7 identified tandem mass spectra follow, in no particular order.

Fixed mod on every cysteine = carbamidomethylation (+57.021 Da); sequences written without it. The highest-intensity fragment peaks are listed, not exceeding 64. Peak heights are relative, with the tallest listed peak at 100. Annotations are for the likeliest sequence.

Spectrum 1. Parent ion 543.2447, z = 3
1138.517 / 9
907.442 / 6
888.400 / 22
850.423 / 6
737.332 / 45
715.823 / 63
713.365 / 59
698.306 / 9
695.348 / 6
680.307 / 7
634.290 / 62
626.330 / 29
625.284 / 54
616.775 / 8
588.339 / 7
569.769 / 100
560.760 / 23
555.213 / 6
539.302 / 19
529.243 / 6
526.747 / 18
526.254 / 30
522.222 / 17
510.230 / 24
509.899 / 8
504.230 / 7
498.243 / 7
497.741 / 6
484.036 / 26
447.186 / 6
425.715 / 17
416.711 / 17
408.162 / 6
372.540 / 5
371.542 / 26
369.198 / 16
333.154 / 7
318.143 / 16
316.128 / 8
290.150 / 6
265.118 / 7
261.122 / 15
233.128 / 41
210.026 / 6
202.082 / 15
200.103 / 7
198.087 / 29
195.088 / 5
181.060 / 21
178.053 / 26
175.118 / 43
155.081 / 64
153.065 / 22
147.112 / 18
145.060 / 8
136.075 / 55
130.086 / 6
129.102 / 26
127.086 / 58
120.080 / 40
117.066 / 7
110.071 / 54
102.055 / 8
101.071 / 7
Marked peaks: y1+ +R (175.118) | y3+ +GH (369.198) | y5+ +GL (539.302) | y6+ +S (626.330) | y7+ +S (713.365) | y8+ +H (850.423) | y8++ (425.715) | y9+ +G (907.442) | y10++ +S (497.741) | y11++ +G (526.254) | y12++ +S (569.769) | y13++ +E (634.290) | y14++ +Y (715.823) | y15+++ +P (509.899) | b2+ +(carb)-GP (198.087) | y4-NH3++ (233.128) | y7-H2O+ (695.348) | y8-H2O++ (416.711) | y12-H2O++ (560.760) | y13-H2O++ (625.284) | a3+ (333.154) | int SG-CO (117.066) | int SG (145.060) | int GH (195.088) | int GSG (202.082) | int PY (261.122) | imm. E (102.055) | imm. H (110.071) | imm. Y (136.075) | y10++ M+1 (498.243)
Candidate sequences:
  (carb)-GPYESGSGHSSGLGHR: 0.99
Observed mass: 1626.712 Da

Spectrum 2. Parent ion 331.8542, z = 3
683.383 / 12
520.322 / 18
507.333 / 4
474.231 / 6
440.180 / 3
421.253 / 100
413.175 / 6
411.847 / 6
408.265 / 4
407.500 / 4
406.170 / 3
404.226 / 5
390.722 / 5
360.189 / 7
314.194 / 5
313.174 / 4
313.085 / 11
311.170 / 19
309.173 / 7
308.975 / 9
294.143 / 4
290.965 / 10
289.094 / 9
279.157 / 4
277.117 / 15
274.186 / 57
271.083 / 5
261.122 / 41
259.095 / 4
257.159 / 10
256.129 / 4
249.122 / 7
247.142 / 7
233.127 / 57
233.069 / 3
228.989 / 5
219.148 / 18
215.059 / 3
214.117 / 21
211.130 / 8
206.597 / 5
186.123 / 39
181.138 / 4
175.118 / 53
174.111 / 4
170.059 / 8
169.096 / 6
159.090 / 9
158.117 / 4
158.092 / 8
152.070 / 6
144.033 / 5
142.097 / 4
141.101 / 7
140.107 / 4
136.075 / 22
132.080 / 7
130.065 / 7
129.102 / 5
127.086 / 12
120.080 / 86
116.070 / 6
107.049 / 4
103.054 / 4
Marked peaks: y1+ +R (175.118) | y2+ +V (274.186) | y3+ +F (421.253) | y3++ (211.130) | y4+ +V (520.322) | y5+ +Y (683.383) | y6++ +P (390.722) | b2+ +NV (214.117) | b3+ +P (311.170) | b4+ +Y (474.231) | y1-NH3+ (158.092) | y2-NH3+ (257.159) | y3-NH3+ (404.226) | b3-NH3+ (294.143) | a2+ (186.123) | int VF-CO (219.148) | int PY-CO (233.127) | int VF (247.142) | int PY (261.122) | int VPY (360.189) | imm. F (120.080) | imm. Y (136.075)
Candidate sequences:
  NVPYVFVR: 0.99
Observed mass: 992.541 Da

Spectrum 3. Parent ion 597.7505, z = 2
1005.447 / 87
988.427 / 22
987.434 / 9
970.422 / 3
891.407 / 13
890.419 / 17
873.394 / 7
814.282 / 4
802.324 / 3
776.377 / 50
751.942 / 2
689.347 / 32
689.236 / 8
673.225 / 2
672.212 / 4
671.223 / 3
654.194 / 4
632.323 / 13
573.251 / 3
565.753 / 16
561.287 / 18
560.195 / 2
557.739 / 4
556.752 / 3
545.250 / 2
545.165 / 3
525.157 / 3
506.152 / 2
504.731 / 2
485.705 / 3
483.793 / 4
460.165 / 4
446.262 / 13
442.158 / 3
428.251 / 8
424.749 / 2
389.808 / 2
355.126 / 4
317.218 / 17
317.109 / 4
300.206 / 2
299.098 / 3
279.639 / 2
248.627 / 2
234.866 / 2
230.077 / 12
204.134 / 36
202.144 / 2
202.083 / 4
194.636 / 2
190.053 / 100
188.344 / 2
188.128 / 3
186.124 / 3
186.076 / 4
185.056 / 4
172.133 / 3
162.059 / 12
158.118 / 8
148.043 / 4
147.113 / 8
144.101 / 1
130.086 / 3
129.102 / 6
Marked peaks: y1+ +K (147.113) | y2+ +G (204.134) | y3+ +I (317.218) | y4+ +E (446.262) | y5+ +D (561.287) | y6+ +A (632.323) | y7+ +G (689.347) | y8+ +S (776.377) | y9+ +N (890.419) | y1-H2O+ (129.102) | y1-NH3+ (130.086) | y2-H2O+ (186.124) | y4-H2O+ (428.251) | y9-NH3+ (873.394) | y10-NH3+ (987.434) | precursor-CH4SO++ (565.753)
Candidate sequences:
  (carb)-M(ox)NNSGADEIGK: 0.99
Observed mass: 1193.486 Da

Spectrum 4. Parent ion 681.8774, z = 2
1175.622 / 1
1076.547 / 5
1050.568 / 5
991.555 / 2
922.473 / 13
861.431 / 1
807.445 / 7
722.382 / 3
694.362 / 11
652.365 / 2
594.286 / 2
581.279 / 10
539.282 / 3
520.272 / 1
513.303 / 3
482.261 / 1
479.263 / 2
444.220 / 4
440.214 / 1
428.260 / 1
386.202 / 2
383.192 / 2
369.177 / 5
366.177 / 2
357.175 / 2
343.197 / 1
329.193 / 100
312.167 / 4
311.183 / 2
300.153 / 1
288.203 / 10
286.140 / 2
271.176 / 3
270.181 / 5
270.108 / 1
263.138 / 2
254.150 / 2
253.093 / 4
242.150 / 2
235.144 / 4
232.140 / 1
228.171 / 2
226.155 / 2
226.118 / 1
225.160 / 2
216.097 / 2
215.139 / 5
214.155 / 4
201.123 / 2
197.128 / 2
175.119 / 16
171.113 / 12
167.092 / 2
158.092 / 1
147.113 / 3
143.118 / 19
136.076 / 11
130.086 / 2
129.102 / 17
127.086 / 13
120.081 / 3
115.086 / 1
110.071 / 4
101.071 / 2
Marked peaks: y1+ +R (175.119) | y2+ +G (232.140) | y3+ +P (329.193) | y4+ +D (444.220) | y5+ +H (581.279) | y6+ +I (694.362) | y7+ +I (807.445) | y8+ +D (922.473) | y9+ +K (1050.568) | y1-NH3+ (158.092) | y3-H2O+ (311.183) | y3-NH3+ (312.167) | b5-NH3+ (539.282) | b6-NH3+ (652.365) | int VK (228.171) | int HD (253.093) | int DPG (270.108) | int VKD (343.197) | int IHD (366.177) | int DIIH (479.263) | imm. H (110.071)
Candidate sequences:
  (carb)-GIVKDIIHDPGR: 0.90
  GIVK(carb)DIIHDPGR: 0.10
Observed mass: 1361.740 Da

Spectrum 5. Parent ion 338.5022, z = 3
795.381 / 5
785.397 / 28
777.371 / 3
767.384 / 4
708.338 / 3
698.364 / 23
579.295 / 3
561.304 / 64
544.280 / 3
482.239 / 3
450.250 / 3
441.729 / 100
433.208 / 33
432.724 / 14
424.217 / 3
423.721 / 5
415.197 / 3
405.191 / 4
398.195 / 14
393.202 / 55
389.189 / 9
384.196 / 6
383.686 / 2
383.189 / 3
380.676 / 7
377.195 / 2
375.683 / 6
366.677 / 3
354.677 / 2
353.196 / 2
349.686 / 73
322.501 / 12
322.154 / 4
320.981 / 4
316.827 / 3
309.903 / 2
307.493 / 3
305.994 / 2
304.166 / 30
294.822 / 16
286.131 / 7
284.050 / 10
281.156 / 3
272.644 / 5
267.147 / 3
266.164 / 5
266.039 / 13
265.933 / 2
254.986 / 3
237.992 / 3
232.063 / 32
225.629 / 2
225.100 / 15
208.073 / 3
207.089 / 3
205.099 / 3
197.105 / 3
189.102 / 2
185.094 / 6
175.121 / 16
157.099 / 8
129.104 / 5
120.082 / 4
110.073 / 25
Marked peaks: y1+ +R (175.121) | y2+ +E (304.166) | y3+ +E (433.208) | y4+ +K (561.304) | y4++ (281.156) | y5+ +H (698.364) | y5++ (349.686) | y6+ +S (785.397) | y6++ (393.202) | y7++ +P (441.729) | y7+++ (294.822) | y3-H2O+ (415.197) | y4-NH3+ (544.280) | y4-NH3++ (272.644) | y6-H2O+ (767.384) | y6-H2O++ (384.196) | y7-H2O++ (432.724) | int PS-CO (157.099) | int PS (185.094) | int SH-CO (197.105) | int SH-H2O (207.089) | int SH (225.100) | int HK (266.164) | int PSH (322.154) | int SHK (353.196) | int PSHK (450.250) | int SHKE (482.239) | int PSHKE (579.295) | int PSHKEE (708.338) | imm. H (110.073)
Candidate sequences:
  MPSHKEER: 0.99
Observed mass: 1012.485 Da

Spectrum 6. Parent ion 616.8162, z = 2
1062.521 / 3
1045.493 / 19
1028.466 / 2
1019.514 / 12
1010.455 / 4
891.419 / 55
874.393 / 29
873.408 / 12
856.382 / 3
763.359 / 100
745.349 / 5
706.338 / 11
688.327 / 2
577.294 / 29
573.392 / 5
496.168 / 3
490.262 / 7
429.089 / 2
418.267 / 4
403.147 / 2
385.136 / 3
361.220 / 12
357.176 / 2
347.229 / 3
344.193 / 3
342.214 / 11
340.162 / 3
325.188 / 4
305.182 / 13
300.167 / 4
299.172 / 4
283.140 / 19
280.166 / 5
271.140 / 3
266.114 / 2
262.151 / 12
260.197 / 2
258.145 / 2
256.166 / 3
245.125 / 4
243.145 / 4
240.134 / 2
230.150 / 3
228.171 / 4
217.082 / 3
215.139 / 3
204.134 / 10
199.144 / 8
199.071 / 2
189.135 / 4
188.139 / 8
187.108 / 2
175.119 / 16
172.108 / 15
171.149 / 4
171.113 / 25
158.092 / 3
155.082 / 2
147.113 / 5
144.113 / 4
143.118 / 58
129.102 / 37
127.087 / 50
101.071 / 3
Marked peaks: y1+ +R (175.119) | y2+ +S (262.151) | y3+ +V (361.220) | y4+ +E (490.262) | y5+ +S (577.294) | y6+ +E (706.338) | y7+ +G (763.359) | y8+ +Q (891.419) | y9+ +K (1019.514) | b3+ +(carb)-AVK (342.214) | y1-NH3+ (158.092) | y2-NH3+ (245.125) | y3-NH3+ (344.193) | y6-H2O+ (688.327) | y7-H2O+ (745.349) | y8-H2O+ (873.408) | y8-NH3+ (874.393) | b3-NH3+ (325.188) | int VS (187.108) | int ES-H2O (199.071) | int ES (217.082) | int VK (228.171) | int GESE (403.147) | imm. Q (101.071)
Candidate sequences:
  (carb)-AVKQGESEVSR: 0.85
  AVK(carb)QGESEVSR: 0.15
Observed mass: 1231.618 Da

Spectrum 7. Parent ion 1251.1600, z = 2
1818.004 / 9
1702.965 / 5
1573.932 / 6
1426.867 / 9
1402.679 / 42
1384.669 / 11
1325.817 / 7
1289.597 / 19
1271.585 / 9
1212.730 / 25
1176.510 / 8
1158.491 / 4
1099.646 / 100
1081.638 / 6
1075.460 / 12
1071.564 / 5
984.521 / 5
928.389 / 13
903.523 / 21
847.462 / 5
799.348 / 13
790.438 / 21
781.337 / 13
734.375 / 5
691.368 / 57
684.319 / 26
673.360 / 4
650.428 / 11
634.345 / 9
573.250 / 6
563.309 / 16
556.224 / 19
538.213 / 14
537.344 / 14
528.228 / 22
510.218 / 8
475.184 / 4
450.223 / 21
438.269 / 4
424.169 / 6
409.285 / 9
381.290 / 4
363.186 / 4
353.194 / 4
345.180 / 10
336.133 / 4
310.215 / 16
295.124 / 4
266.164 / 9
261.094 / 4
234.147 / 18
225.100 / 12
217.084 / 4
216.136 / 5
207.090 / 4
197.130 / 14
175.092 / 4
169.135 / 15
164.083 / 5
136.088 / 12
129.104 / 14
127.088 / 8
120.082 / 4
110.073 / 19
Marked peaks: y2+ +SK (234.147) | y4+ +SE (450.223) | y5+ +L (563.309) | y6+ +A (634.345) | y7+ +G (691.368) | y8+ +V (790.438) | y9+ +L (903.523) | y11+ +PV (1099.646) | y12+ +I (1212.730) | y13+ +I (1325.817) | y14+ +T (1426.867) | y15+ +F (1573.932) | y16+ +E (1702.965) | y17+ +D (1818.004) | b5+ (556.224) | b6+ +K (684.319) | b7+ +D (799.348) | b8+ +E (928.389) | b9+ +F (1075.460) | b10+ +T (1176.510) | b11+ +I (1289.597) | b12+ +I (1402.679) | y1-H2O+ (129.104) | y2-H2O+ (216.136) | y3-H2O+ (345.180) | y7-H2O+ (673.360) | y11-H2O+ (1081.638) | b5-H2O+ (538.213) | b7-H2O+ (781.337) | b10-H2O+ (1158.491) | b11-H2O+ (1271.585) | b12-H2O+ (1384.669) | a2+ (175.092) | a5+ (528.228) | int PV-CO (169.135) | int PV (197.130) | int SH-H2O (207.090) | int ES (217.084) | int SH (225.100) | int ME (261.094) | int HK (266.164) | int IPV (310.215) | int SHK (353.194) | int PVLV (409.285) | int PVLVGA (537.344) | imm. H (110.073) | imm. F (120.082)
Candidate sequences:
  AMESHKDEFTIIPVLVGALSESK: 0.99
Observed mass: 2500.305 Da

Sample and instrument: Sample origin: Homo sapiens. The proteins were cleaved with trypsin. Acquired with HCD fragmentation.